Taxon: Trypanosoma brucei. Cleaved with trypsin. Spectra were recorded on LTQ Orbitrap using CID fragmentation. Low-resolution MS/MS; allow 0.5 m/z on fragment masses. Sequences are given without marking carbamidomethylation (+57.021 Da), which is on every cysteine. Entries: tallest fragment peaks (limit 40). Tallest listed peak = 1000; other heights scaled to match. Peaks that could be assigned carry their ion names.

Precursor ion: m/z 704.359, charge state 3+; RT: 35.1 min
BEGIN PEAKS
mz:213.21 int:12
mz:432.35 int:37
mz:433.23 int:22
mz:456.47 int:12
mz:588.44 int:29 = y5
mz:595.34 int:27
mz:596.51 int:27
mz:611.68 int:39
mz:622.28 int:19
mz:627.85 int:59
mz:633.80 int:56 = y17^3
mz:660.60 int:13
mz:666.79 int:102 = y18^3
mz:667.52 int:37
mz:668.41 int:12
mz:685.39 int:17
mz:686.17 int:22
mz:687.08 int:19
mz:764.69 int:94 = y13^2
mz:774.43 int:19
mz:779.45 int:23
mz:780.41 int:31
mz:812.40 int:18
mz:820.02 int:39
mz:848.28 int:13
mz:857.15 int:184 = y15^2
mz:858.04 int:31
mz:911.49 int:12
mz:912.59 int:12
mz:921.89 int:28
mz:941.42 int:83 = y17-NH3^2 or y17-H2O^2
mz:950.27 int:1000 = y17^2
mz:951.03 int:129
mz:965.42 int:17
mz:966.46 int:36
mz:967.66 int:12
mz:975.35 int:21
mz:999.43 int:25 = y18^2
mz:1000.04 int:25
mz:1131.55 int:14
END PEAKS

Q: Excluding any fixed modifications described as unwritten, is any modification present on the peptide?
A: No, nothing to report.

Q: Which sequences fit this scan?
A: IVGEGQTGPFTIHWPTNEK
Assignment confidence: confident, 99%

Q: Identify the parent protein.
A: Aconitate hydratase (Tb10.61.2880, Q388J9), residues 736 to 754.

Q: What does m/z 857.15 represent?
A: What appears at m/z 857.15 is y15^2, namely the last 15 residues (GQTGPFTIHWPTNEK), charge 2+.

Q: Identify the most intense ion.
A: That peak, m/z 950.27, is y17^2: the last 17 residues (GEGQTGPFTIHWPTNEK), charge 2+.